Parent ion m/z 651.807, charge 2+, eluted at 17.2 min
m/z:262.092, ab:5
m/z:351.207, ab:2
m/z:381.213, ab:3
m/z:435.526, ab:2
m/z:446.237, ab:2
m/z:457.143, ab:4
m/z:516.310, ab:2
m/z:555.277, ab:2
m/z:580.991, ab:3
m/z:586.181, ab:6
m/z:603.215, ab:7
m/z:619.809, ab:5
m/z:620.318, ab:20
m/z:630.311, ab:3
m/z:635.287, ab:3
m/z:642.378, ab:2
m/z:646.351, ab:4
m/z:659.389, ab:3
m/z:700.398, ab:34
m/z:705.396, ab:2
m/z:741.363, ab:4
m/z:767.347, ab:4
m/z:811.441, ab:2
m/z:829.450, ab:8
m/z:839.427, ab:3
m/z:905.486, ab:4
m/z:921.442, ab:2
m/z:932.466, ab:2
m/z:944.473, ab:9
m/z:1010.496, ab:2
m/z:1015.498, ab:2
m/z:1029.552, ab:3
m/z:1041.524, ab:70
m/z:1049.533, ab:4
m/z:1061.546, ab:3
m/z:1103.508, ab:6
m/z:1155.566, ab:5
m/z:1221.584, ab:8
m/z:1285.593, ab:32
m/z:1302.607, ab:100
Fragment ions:
516.310,y4
700.398,y6 +PS
829.450,y7 +E
944.473,y8 +D
1041.524,y9 +P
1155.566,y10 +N
603.215,b5
811.441,y7-H2O
457.143,b4-NH3
586.181,b5-NH3
619.809,prec-CH4SO++
1302.607,prec
Top hit: M[Oxidation]NPDEPSLIDR (0.99)
Formula: C53H87N15O21S; Theoretical neutral mass: 1301.5922 Da; Share of listed intensity explained: 65%; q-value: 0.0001; Order not shown by the fragments: P6-S7, L8-R11

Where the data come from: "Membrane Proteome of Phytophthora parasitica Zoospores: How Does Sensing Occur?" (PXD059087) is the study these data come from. Sample from Phytophthora nicotianae. Flagella and cell bodies separated, membrane proteins enriched (Mem-PER kit), SDS-PAGE gel bands trypsin-digested, C18 desalted; nanoElute C18 Aurora column, timsTOF Pro, positive DDA-PASEF, PEAKS label-free quantification. Experimental condition: material: zoospore flagella membrane fraction; time: zoospore stage; medium: V8 liquid medium, then 2% water agar for 7 days, zoospores released in water; extract: membrane-enriched (Mem-PER), SDS-PAGE gel band in-gel tryptic digest. Digested with trypsin. The mass spectrometer was timsTOF Pro.